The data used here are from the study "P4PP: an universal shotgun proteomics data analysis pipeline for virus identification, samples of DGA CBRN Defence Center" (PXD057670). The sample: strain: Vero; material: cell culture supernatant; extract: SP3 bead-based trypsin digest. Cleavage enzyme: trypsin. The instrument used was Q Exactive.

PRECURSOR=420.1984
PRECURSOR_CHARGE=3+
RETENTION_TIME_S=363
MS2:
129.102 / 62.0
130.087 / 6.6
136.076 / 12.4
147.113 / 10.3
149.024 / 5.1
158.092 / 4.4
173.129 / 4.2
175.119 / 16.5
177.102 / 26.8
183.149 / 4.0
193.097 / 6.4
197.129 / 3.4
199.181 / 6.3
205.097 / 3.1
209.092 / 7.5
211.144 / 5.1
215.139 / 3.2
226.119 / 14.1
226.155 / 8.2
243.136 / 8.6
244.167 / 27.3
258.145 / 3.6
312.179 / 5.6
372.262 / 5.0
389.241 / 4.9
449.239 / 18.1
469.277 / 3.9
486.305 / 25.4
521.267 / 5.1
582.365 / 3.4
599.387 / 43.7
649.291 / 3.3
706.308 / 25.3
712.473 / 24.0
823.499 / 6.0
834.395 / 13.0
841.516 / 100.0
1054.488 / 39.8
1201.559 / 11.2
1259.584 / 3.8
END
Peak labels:
ion	m/z
y9	1054.488
a2	177.102
y6	706.308
y1	175.119
imm Y	136.076
y10	1201.559
y2	312.179
y1-NH3	158.092
y5	649.291
b2	205.097
Interpretation: GFGYKGSCFHR, confident, 99%
Modified residues: none
Molecular formula: C57H79N17O14S
Error: +1.6 ppm
Matched intensity: 25%
Backbone bonds with an ion: 6 of 10
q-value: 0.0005
Measured neutral mass: 1257.573 Da
Order taken from the database: G3-K5, S7-F9